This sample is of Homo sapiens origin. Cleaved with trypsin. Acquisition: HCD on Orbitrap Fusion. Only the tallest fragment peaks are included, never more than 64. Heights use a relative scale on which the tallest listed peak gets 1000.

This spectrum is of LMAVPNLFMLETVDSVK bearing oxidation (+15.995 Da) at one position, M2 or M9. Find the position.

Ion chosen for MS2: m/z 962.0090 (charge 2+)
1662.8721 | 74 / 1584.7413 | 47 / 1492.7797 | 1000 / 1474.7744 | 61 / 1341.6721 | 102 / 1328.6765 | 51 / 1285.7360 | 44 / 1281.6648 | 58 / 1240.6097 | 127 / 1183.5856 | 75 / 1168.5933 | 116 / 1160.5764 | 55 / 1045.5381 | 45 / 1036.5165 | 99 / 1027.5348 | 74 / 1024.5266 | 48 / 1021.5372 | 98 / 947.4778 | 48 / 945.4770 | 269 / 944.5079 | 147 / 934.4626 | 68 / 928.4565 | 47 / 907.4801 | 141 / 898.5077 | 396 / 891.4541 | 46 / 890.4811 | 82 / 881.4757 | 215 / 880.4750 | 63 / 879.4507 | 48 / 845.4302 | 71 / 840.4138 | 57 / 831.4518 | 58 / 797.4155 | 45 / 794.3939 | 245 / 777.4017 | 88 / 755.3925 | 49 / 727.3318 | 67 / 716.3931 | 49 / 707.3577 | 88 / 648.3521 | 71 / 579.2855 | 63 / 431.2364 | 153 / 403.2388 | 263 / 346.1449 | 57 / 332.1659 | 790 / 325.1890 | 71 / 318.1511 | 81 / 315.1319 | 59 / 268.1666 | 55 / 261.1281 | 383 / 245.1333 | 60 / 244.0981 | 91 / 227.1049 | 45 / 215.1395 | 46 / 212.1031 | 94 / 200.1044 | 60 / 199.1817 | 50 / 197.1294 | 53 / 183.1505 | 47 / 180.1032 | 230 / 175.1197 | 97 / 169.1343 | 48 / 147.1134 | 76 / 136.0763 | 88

M2 is the modified position, so the peptide reads LM[Oxidation]AVPNLFMLETVDSVK. The observation of b_2 at 261.1281, b_3 at 332.1659 and y_13 at 1492.7797 is consistent with M2 and inconsistent with M9.

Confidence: near certain, 99%
Matched peaks: 147.1134 [y_1], 197.1294 [b_2-CH4SO], 261.1281 [b_2], 268.1666 [b_3-CH4SO], 318.1511 [M[Oxidation]AV internal], 325.1890 [PNL internal], 332.1659 [b_3], 403.2388 [a_4], 431.2364 [b_4], 648.3521 [y_6], 777.4017 [y_7], 890.4811 [y_8], 1021.5372 [y_9], 1168.5933 [y_10], 1281.6648 [y_11], 1474.7744 [y_13-H2O], 1492.7797 [y_13], 1662.8721 [y_15]